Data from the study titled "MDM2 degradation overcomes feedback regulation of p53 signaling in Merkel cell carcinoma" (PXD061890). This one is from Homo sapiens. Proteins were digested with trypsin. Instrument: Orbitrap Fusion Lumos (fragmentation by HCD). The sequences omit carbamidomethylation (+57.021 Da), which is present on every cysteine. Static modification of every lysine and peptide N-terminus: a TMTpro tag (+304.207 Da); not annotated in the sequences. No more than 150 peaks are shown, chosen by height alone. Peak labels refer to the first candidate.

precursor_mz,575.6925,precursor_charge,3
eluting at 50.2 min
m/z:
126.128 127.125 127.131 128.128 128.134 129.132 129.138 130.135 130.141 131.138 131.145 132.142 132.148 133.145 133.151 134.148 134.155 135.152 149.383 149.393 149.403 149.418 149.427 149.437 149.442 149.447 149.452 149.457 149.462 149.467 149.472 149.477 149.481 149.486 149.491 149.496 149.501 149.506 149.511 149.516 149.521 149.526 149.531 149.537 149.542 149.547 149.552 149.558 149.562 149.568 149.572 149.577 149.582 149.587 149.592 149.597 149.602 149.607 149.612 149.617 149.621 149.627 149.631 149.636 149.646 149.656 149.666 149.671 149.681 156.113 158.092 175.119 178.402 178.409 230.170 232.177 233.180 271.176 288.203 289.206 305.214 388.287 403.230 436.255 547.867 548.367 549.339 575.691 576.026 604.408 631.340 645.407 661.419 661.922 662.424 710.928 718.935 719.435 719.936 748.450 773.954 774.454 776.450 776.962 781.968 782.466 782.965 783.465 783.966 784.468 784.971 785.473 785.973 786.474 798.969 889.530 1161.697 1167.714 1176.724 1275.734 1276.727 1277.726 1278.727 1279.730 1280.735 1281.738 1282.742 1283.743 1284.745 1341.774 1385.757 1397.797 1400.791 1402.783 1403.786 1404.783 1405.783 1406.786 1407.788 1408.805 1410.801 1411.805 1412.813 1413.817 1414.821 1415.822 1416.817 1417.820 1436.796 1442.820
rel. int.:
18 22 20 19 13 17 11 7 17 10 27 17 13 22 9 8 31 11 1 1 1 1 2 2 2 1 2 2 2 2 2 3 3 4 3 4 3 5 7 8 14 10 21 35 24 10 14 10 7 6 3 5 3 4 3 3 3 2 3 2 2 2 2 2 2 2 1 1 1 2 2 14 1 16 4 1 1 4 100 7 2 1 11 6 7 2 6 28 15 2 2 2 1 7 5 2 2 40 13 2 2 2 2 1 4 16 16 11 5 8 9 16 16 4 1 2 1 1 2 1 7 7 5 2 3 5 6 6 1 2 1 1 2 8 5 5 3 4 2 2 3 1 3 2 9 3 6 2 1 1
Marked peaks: 126.13: reporter | 127.13: reporter | 127.13: reporter | 128.13: reporter | 128.13: reporter | 129.13: reporter | 129.14: reporter | 130.14: reporter | 130.14: reporter | 131.14: reporter | 131.15: reporter | 132.14: reporter | 132.15: reporter | 133.15: reporter | 133.15: reporter | 134.15: reporter | 134.16: reporter | 135.15: reporter | 158.09: y(1)-NH3 | 175.12: y(1) | 271.18: y(2)-NH3 | 288.20: y(2) | 289.21: y(2) isotope | 305.21: cleaved tag | 403.23: y(3) | 436.26: b(1) | 547.87: b(4)++ | 548.37: b(4)++ isotope | 549.34: b(2) | 575.69: parent+++ | 576.03: parent+++ isotope | 604.41: b(5)++ | 631.34: y(5) | 645.41: y(8)++ | 661.42: internal-KID | 661.92: b(6)++ | 662.42: b(6)++ isotope | 710.93: b(7)-NH3++ | 719.44: b(7)++ | 719.94: b(7)++ isotope | 776.45: internal-KIDD | 1176.72: y(7)
Putative peptide: MILKIDDIR
Probability: 99%
Lower-ranked matches: none
Mass error: +2.4 ppm; From protein: T-complex protein 1 subunit epsilon (CCT5, P48643); Protein positions: 526-534; Observed mass: 1724.056 Da